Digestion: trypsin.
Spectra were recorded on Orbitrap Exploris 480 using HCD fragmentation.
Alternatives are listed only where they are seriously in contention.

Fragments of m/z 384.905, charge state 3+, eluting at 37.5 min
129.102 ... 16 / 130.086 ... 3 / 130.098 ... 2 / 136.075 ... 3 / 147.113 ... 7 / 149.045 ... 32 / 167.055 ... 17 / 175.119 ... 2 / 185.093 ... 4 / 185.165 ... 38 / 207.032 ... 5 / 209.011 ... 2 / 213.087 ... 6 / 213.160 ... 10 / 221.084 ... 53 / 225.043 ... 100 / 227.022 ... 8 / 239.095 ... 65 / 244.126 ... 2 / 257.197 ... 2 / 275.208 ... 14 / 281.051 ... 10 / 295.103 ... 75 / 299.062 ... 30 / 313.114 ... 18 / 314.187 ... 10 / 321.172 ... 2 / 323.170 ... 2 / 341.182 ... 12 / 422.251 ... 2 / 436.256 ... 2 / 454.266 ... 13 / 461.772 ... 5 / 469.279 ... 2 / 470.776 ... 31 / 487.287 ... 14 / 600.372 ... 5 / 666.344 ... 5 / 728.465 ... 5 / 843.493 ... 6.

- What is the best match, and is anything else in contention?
  LVPDKIPDKK
ID confidence: 0.99

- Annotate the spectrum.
  147.113 (y1 +K); 275.208 (y2 +K); 487.287 (y4 +PD); 600.372 (y5 +I); 728.465 (y6 +K); 843.493 (y7 +D); 422.251 (y7²⁺); 470.776 (y8²⁺ +P); 314.187 (y8³⁺); 213.160 (b2 +LV); 129.102 (y1-H2O); 130.086 (y1-NH3); 257.197 (y2-H2O); 469.279 (y4-H2O); 461.772 (y8-H2O²⁺); 185.165 (a2); 341.182 (internal-PDK); 454.266 (internal-PDKI); 666.344 (internal-PDKIPD)